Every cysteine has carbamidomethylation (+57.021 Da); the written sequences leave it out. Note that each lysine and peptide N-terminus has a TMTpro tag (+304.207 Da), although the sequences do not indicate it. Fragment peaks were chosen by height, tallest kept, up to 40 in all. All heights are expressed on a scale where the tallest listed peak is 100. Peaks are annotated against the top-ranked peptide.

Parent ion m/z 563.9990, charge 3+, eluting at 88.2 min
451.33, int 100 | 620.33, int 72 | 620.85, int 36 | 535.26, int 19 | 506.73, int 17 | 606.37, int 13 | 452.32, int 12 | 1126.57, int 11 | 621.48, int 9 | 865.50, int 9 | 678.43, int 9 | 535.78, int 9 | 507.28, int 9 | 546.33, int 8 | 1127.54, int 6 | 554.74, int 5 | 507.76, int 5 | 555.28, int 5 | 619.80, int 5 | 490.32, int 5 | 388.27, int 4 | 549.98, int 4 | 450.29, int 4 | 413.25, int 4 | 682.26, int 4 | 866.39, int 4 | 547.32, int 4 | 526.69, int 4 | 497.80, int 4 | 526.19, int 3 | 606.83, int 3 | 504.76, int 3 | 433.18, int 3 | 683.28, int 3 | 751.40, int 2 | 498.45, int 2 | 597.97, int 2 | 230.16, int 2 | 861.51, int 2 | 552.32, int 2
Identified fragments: 451.33 (y1 +K); 621.48 (y3 +GI); 678.43 (y4 +G); 413.25 (y5++ +F); 751.40 (b4); 865.50 (b5 +N); 506.73 (b6++ +F); 535.26 (b7++ +G); 1126.57 (b8 +G); 620.33 (b9++ +I); 546.33 (y2-H2O); 497.80 (b6-H2O++); 452.32 (y1 isotope); 866.39 (b5 isotope); 1127.54 (b8 isotope)
Candidate: LEGFNFGGIK, almost certain
PTMs: only the fixed ones
Theoretical neutral mass: 1688.9747 Da
Error: +0.3 ppm
Intensity explained: 67%
Cleavages seen: 6 of 9
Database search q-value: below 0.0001
From protein: Cysteine synthase (KY5_3864c, A0A291QB69)
Position in protein: 35-44
Organism: Streptomyces formicae
Neutral mass: 1688.975 Da
Residues the ladder does not order: L1-F4

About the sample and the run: organism=Streptomyces formicae. Experimental condition: material: whole-cell biomass; medium: SFM agar; time: 5 days growth. The peptides come from proteins digested with trypsin. For these measurements the instrument was Orbitrap Eclipse and fragmentation was done by CID. Low-resolution MS/MS; allow 0.5 m/z on fragment masses.